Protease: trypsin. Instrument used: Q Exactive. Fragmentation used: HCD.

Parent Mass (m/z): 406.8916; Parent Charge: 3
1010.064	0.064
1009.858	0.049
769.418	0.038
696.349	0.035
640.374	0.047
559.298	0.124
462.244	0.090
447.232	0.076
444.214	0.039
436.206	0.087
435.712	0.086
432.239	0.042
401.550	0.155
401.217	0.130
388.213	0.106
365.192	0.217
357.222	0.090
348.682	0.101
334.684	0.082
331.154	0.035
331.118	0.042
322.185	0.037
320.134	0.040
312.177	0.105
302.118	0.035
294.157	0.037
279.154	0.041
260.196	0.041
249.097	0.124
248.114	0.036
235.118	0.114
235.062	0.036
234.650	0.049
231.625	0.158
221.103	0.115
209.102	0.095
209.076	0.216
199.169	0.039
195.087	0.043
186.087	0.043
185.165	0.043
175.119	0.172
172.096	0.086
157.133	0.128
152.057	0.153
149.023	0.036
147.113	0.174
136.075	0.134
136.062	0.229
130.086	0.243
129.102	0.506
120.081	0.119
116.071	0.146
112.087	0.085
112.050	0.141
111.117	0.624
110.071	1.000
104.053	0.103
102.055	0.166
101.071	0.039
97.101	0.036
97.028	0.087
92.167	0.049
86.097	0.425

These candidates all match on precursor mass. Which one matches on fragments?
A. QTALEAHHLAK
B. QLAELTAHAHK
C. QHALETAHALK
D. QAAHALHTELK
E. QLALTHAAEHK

C

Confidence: 99%
Annotated peaks:
147.113: y1
260.196: y2
234.650: y4 2+
640.374: y6
769.418: y7
129.102: y1-H2O
130.086: y1-NH3
312.177: y6-NH3 2+
248.114: b2-H2O
249.097: b2-NH3
320.134: b3-NH3
432.239: b4-H2O
435.712: b8-H2O 2+
436.206: b8-NH3 2+
101.071: a1
401.217: parent-NH3 3+
322.185: int HAL
86.097: imm(L/I)
102.055: imm(E)
110.071: imm(H)
401.550: parent-NH3 3+ isotope